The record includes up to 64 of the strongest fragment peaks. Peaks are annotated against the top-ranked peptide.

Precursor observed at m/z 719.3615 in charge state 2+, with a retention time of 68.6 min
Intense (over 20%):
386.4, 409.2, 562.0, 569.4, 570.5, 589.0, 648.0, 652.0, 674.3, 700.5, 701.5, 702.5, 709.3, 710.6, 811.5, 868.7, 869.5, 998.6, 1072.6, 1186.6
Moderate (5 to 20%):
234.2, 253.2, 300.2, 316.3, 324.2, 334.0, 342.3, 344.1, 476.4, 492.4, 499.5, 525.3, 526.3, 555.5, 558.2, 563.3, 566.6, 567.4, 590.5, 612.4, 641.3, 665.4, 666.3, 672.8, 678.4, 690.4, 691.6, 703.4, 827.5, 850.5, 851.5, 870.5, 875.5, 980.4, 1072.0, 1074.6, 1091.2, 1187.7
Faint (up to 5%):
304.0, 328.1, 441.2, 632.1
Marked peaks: 234.2 -> y2 +SK, 563.3 -> y5 +TID, 811.5 -> y7 +TM[+15.9949], 868.7 -> y8 +G, 499.5 -> y9(2+) +E, 612.4 -> y11(2+) +LL, 328.1 -> b3 +VDL, 441.2 -> b4 +L, 570.5 -> b5 +E, 875.5 -> b8 +GTM[+15.9949], 850.5 -> y8-18, 1186.6 -> b11-18, 300.2 -> a3, 851.5 -> y8-18 iso1, 1187.7 -> b11-18 iso1
Proposed peptide: VDLLEGTM[+15.9949]TIDSK
Reliability: almost certain, 99%
Modifications: oxidation on M8
Molecular formula: C60H104N14O24S
Calculated monoisotopic mass: 1436.7069 Da
Mass error: +1.1 ppm
Share of listed intensity explained: 22%
Backbone bonds with an ion: 7 of 12
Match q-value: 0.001
Measured neutral mass: 1436.708 Da
Order not fixed by the main ion series: V1-D2, T7-M8, T9-D11, S12-K13

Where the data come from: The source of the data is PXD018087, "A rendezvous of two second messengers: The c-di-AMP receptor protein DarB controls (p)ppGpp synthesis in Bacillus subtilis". Sample from Bacillus subtilis subsp. subtilis str. 168. The sample: strain: 168; material: affinity pull-down eluate; extract: SDS-PAGE gel band, in-gel trypsin digest. The proteins underwent trypsin digestion. Fragmentation method: CID. MS2 resolution: low (0.5 m/z tolerance).